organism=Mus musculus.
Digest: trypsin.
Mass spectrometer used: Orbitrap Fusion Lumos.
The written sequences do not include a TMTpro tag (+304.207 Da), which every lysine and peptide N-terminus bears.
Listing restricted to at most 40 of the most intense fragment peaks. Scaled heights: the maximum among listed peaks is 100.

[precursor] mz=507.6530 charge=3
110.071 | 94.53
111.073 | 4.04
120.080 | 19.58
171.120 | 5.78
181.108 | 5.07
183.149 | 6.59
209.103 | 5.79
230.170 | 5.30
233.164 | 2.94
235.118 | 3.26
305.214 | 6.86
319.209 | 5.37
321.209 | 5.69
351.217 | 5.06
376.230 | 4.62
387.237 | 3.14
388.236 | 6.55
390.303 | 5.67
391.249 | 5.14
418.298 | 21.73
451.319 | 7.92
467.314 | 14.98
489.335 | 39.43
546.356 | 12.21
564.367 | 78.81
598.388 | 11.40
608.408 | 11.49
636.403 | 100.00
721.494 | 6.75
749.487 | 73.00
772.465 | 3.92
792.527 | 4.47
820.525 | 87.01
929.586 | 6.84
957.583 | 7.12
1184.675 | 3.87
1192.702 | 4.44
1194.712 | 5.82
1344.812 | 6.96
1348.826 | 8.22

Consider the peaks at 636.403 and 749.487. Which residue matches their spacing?
The residue mass of leucine or isoleucine (L/I) is 113.084, which matches the gap of 113.084.

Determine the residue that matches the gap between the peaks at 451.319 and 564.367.
The gap comes to 113.048. The residue that fits is proline (P) with oxidation, residue mass 113.048.

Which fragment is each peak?
110.071 [immonium H], 111.073 [immonium H isotope], 120.080 [immonium F], 181.108 [int. AH-CO], 209.103 [int. AH], 305.214 [tag ion], 351.217 [y3²⁺], 390.303 [a1], 418.298 [b1], 451.319 [y1], 489.335 [b2], 546.356 [y2-H2O], 564.367 [y2], 608.408 [a3], 636.403 [b3], 721.494 [a4], 749.487 [b4], 772.465 [y4], 792.527 [a5], 820.525 [b5], 929.586 [a6], 957.583 [b6]

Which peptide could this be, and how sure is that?
LAFIAHP[+15.9949]K
Reliability: fairly high

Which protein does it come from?
Large ribosomal subunit protein eL29 (Rpl29, P47915), residues 94 to 101; number of other genes with the same peptide: 1.

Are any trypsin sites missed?
Missed sites: 0.

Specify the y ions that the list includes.
y1, y2, y3 and y4.